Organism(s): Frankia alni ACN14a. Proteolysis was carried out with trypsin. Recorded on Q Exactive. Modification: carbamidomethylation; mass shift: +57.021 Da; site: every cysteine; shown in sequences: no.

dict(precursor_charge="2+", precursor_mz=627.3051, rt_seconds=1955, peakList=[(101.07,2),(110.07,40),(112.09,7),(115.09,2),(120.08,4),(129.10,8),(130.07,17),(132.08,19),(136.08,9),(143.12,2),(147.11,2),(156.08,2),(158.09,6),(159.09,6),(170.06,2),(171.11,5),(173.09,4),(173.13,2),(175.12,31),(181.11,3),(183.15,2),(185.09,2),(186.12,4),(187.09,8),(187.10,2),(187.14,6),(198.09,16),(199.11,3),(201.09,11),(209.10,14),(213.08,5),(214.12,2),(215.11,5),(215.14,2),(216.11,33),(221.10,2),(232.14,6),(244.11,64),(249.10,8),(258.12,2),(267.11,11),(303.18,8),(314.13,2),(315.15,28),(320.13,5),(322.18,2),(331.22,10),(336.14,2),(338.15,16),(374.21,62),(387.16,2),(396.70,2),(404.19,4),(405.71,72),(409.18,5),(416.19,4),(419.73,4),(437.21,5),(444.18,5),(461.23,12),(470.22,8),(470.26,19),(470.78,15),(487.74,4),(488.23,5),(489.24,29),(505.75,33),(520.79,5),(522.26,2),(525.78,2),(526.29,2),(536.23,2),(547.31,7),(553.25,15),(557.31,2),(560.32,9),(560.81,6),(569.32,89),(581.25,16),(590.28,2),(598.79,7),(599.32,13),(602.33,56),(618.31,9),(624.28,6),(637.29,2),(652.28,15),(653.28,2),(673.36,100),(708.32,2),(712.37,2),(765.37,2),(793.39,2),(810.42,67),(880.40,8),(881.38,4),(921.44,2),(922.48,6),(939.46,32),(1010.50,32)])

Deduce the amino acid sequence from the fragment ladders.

The precursor m/z of 627.3051 at charge 2+ translates to a neutral mass of 1252.596 Da.

For the y series, read from the C-terminus and start from water plus a proton (19.018):
y1 175.12: +156.10 = R
y2 232.14: +57.02 = G
y3 303.18: +71.04 = A
y4 374.21: +71.03 = A
y5 489.24: +115.03 = D
y6 602.33: +113.09 = L/I
y7 673.36: +71.03 = A
y8 810.42: +137.06 = H
y9 939.46: +129.04 = E
y10 1010.50: +71.04 = A
Step from the last y ion to MH+: 243.10 = a gap that could be D + K, or D + Q, or E + N, or G + W

b series, N-terminal end first, starting from the mass of a proton (1.007):
b2 244.11: +243.10 = a gap that could be D + K, or D + Q, or E + N, or G + W
b3 315.15: +71.04 = A
b5 581.25: +266.10 = a gap that could be E + H
b6 652.28: +71.03 = A
b7 765.37: +113.09 = L/I
b8 880.40: +115.03 = D

Partial sequence: {243.10}AEHALDAAGR. I and L are not distinguished.

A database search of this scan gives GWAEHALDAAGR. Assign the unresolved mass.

243.10 Da is GW, whose residues add up to 243.101.
Whole peptide: calculated 1252.595 Da, measured 1252.596.

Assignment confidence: firm, 99%
Fragment annotation:
175.12,y1
232.14,y2
303.18,y3
374.21,y4
489.24,y5
602.33,y6
673.36,y7
810.42,y8
405.71,y8 2+
939.46,y9
1010.50,y10
505.75,y10 2+
244.11,b2
315.15,b3
581.25,b5
652.28,b6
765.37,b7
880.40,b8
158.09,y1-NH3
215.11,y2-NH3
793.39,y8-NH3
461.23,y9-H2O 2+
590.28,y11-NH3 2+
216.11,a2
553.25,a5
173.09,internal AE-CO
181.11,internal HA-CO
201.09,internal AE
209.10,internal HA
249.10,internal EH-H2O
258.12,internal WA
267.11,internal EH
338.15,internal AEH
110.07,immonium H
112.09,immonium R-NH3
159.09,immonium W